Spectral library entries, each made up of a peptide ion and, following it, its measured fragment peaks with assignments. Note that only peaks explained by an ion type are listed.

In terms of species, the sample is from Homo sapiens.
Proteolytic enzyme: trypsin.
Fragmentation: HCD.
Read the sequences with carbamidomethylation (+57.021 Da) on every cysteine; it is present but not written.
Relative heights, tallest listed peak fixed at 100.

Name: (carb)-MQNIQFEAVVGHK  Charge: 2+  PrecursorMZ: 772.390
101.072 <35>(Q immonium)  110.072 <53>(H immonium)  129.102 <47>(y1-H2O)  130.086 <20>(y1-NH3)
147.059 <47>(a1)  147.113 <31>(y1)  266.161 <24>(y2-H2O)  284.171 <28>(y2)
286.085 <19>(b2-NH3)  303.112 <100>(b2)  341.194 <55>(y3)  417.155 <55>(b3)
440.264 <41>(y4)  530.238 <20>(b4)  610.371 <26>(y6)  739.409 <25>(y7)
886.481 <37>(y8)  997.509 <25>(y9-NH3)  1014.535 <28>(y9)  1241.662 <23>(y11)
Conf.: almost certain, 99%

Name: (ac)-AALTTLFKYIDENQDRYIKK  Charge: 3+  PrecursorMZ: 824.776
185.091 <83>(b2)  185.128 <21>(internal AL)  187.144 <17>(internal LT-CO)  215.138 <53>(internal LT)
270.181 <27>(a3)  275.206 <16>(y2)  276.170 <46>(internal FK)  298.176 <100>(b3)
381.211 <16>(b4-H2O)  482.261 <24>(b5-H2O)  792.903 <20>(y12++)  856.950 <27>(y13++)
930.483 <72>(y14++)  1037.543 <30>(y16++)  1079.080 <19>(y17-H2O++)  1088.072 <28>(y17++)
1088.573 <65>(y17++ iso1)  1193.632 <22>(y9)  1308.655 <46>(y10)  1421.749 <24>(y11)
1584.792 <72>(y12)  1712.912 <20>(y13)
Conf.: almost certain, 99%